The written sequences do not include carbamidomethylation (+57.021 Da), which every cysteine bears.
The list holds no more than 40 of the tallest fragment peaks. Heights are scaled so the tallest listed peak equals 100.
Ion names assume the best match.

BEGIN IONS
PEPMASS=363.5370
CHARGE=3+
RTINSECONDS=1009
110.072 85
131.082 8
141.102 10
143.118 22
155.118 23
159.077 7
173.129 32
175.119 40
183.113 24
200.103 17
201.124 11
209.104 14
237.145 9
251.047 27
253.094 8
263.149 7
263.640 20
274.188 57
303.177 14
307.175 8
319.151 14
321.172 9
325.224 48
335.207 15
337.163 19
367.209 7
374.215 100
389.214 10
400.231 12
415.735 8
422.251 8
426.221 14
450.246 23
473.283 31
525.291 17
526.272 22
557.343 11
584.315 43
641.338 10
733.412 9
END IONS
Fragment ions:
mz,ion
175.119,y1
274.188,y2
389.214,y3
526.272,y4
263.640,y4++
209.104,b2
337.163,b3
450.246,b4
319.151,b3-H2O
422.251,a4
110.072,immonium H
Suggested sequence: HAQLIHDVR
Est. probability: 0.99
Molecular formula: C47H77N17O13 | Precursor error: +0.5 ppm | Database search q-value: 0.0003 | Measured neutral mass: 1087.589 Da | Stretches of unproven order: H1-A2

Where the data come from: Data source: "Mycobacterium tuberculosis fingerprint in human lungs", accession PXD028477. Organisms in this study: Homo sapiens and Mycobacterium tuberculosis H37Rv. Sample details: material: exhaled breath condensate; extract: total protein, trypsin digest. The peptides come from proteins digested with trypsin. Spectrometer: Q Exactive HF-X.